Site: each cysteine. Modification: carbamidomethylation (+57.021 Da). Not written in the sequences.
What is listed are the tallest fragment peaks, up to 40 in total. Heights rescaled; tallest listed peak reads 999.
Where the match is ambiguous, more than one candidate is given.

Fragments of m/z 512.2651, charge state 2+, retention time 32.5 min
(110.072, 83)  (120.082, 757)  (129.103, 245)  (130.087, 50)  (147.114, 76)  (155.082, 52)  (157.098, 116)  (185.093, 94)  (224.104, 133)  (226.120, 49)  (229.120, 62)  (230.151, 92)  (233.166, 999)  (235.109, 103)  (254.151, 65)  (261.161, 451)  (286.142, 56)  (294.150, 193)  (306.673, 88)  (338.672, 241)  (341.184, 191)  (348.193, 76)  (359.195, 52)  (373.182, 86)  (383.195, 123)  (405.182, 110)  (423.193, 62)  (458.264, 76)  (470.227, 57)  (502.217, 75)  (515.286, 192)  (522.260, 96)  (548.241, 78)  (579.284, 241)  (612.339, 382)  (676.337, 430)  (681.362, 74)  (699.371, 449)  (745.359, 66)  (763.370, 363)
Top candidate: LFSPGVEM(+15.99)K
Estimated probability: 0.99
PTMs: oxidation on M8
Elemental formula: C46H74N10O14S
Calculated mass: 1022.5107 Da
Precursor mass error: +4.9 ppm
Matched intensity: 92%
Bond coverage: 7 of 8
Protein match: Uncharacterized protein KIAA2013 (KIAA2013, Q8IYS2)
Location: 341-349
Neutral mass: 1022.516 Da
Annotated peaks:
120.08 Imm-F
129.10 y1-H2O
130.09 y1-NH3
147.11 y1
155.08 int PG
157.10 int GV
185.09 int SP
229.12 int VE
230.15 y2-CH4SO
233.17 a2
235.11 int FS
254.15 int PGV
261.16 b2
286.14 int GVE
294.15 y2
306.67 y6-CH4SO++
338.67 y6++
341.18 int SPGV
348.19 b3
359.20 y3-CH4SO
373.18 y7-H2O++
383.20 int PGVE
405.18 y3-H2O
423.19 y3
458.26 y4-CH4SO
515.29 y5-CH4SO
522.26 y4
579.28 y5
612.34 y6-CH4SO
676.34 y6
699.37 y7-CH4SO
745.36 y7-H2O
763.37 y7

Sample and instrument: The sample comes from Homo sapiens. Acquired with HCD fragmentation.